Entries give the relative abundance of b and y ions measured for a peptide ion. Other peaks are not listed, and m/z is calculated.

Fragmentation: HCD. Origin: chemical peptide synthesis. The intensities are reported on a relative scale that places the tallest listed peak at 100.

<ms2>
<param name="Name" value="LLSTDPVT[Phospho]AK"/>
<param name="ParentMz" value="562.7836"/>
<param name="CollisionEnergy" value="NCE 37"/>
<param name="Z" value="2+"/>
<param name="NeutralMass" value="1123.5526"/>
<mz_array>147.113 218.150 227.175 298.146 314.207 399.164 595.285 710.312 811.360 898.392 1011.476</mz_array>
<intensity_array>27 15 100 10 12 8 97 14 15 37 4</intensity_array>
<label>"y1" "y2" "b2" "y5++" "b3" "y3" "y5" "y6" "y7" "y8" "y9"</label>
</ms2>

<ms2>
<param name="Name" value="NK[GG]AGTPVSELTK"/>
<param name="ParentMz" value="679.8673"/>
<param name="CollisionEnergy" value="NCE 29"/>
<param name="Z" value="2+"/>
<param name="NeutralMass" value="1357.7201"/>
<mz_array>147.113 248.160 342.177 357.188 361.245 428.225 485.247 490.287 577.319 586.294 622.846 773.440 782.416 874.488 931.509 1002.547</mz_array>
<intensity_array>9 7 4 54 7 30 4 4 10 9 26 50 5 12 68 100</intensity_array>
<label>"y1" "y2" "b6++" "b2" "y3" "b3" "b4" "y4" "y5" "b5" "y11++" "y7" "b7" "y8" "y9" "y10"</label>
</ms2>

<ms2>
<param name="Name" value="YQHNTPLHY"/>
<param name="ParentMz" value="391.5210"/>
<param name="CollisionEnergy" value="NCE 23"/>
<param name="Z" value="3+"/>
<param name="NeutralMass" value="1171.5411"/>
<mz_array>182.081 215.098 265.142 272.119 292.129 315.666 319.140 322.643 371.169 372.687 427.711 429.188 432.224 441.217 496.241 505.246 529.277 543.231 630.325 644.279 744.367 854.416</mz_array>
<intensity_array>19 3 22 12 6 5 38 29 16 1 1 15 16 21 58 34 100 13 9 7 7 7</intensity_array>
<label>"y1" "b3++" "y4++" "b4++" "b2" "y5++" "y2" "b5++" "b6++" "y6++" "b7++" "b3" "y3" "y7++" "b8++" "y8++" "y4" "b4" "y5" "b5" "y6" "b7"</label>
</ms2>

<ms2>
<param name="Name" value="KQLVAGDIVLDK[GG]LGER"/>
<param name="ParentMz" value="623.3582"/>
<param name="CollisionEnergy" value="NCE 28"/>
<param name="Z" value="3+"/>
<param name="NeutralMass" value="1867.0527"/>
<mz_array>175.119 257.161 304.162 356.703 358.706 361.183 370.245 413.245 416.220 462.779 469.313 472.762 474.267 522.296 540.350 578.838 697.904 700.381 712.399 716.405 749.915 754.446 806.457 825.483 831.432 870.486 924.551 944.516 1037.635 1043.584 1152.662</mz_array>
<intensity_array>12 3 7 6 11 49 4 9 12 7 9 44 41 15 7 7 5 7 69 28 6 4 11 96 96 7 63 100 9 25 9</intensity_array>
<label>"y1" "b2" "y2" "b7++" "y5++" "y3" "b3" "b8++" "y6++" "b9++" "b4" "y7++" "y4" "y8++" "b5" "y9++" "b12++" "y12++" "b7" "y5" "y13++" "b13++" "y14++" "b8" "y6" "y15++" "b9" "y7" "b10" "y8" "b11"</label>
</ms2>

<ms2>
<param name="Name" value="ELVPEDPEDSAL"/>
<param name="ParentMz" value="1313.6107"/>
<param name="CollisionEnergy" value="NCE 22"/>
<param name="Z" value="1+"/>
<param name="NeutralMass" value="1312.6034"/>
<mz_array>631.293 746.320 909.420 972.416 1024.447 1071.484 1111.479 1182.516</mz_array>
<intensity_array>28 7 3 100 4 11 7 14</intensity_array>
<label>"y6" "y7" "b8" "y9" "b9" "y10" "b10" "b11"</label>
</ms2>

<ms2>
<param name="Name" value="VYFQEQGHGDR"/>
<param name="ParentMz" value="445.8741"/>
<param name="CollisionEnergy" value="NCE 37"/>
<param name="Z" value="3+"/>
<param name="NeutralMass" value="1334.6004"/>
<mz_array>175.119 242.617 263.139 271.128 290.146 335.157 347.167 399.678 463.707 484.226 537.242 541.248 669.306 798.349 926.407 1073.476</mz_array>
<intensity_array>90 24 23 12 11 5 76 5 5 39 8 98 64 100 29 5</intensity_array>
<label>"y1" "y4++" "b2" "y5++" "y2" "y6++" "y3" "y7++" "y8++" "y4" "y9++" "y5" "y6" "y7" "y8" "y9"</label>
</ms2>

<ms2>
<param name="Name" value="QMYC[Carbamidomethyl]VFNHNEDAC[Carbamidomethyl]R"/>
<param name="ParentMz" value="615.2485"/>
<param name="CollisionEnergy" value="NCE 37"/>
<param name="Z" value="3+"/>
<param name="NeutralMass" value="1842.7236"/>
<mz_array>175.119 260.106 261.110 335.150 406.187 423.170 451.183 508.204 521.214 581.738 631.273 650.256 711.288 764.299 792.820 829.337 858.340 901.358 1015.401 1162.469 1261.538 1421.568</mz_array>
<intensity_array>27 26 2 9 85 18 40 20 36 17 15 44 13 100 5 1 1 46 30 31 7 2</intensity_array>
<label>"y1" "b2" "y4++" "y2" "y3" "b3" "y7++" "y8++" "y4" "y9++" "y10++" "y5" "y11++" "y6" "y12++" "b6" "y13++" "y7" "y8" "y9" "y10" "y11"</label>
</ms2>

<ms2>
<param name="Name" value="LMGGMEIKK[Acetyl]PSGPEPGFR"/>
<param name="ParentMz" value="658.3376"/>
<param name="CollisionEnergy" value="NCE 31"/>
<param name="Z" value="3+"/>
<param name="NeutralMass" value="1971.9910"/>
<mz_array>175.119 245.132 302.153 472.235 476.262 557.288 619.258 621.336 677.878 702.357 742.399 759.378 807.919 836.430 846.410 860.437 864.941 930.461 943.463 1030.542 1113.569 1241.664 1354.748</mz_array>
<intensity_array>5 13 2 6 26 2 2 10 11 13 9 11 2 9 10 2 81 20 100 2 28 9 2</intensity_array>
<label>"y1" "b2" "b3" "y9++" "y4" "y10++" "b6" "y11++" "y12++" "y6" "y13++" "y7" "y14++" "y15++" "y8" "b8" "y16++" "y17++" "y9" "b9" "y10" "y11" "y12"</label>
</ms2>

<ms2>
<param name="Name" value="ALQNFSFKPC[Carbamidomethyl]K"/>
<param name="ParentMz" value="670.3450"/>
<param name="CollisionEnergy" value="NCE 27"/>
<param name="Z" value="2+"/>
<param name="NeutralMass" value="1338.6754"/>
<mz_array>147.113 185.128 307.143 313.187 404.196 427.230 514.255 532.291 574.298 578.284 634.826 661.330 679.360 766.392 808.399 913.460 936.494 1027.503 1155.562 1193.577</mz_array>
<intensity_array>20 28 7 31 100 12 10 17 19 90 30 40 18 65 8 44 6 76 25 4</intensity_array>
<label>"y1" "b2" "y2" "b3" "y3" "b4" "y8++" "y4" "b5" "y9++" "y10++" "b6" "y5" "y6" "b7" "y7" "b8" "y8" "y9" "b10"</label>
</ms2>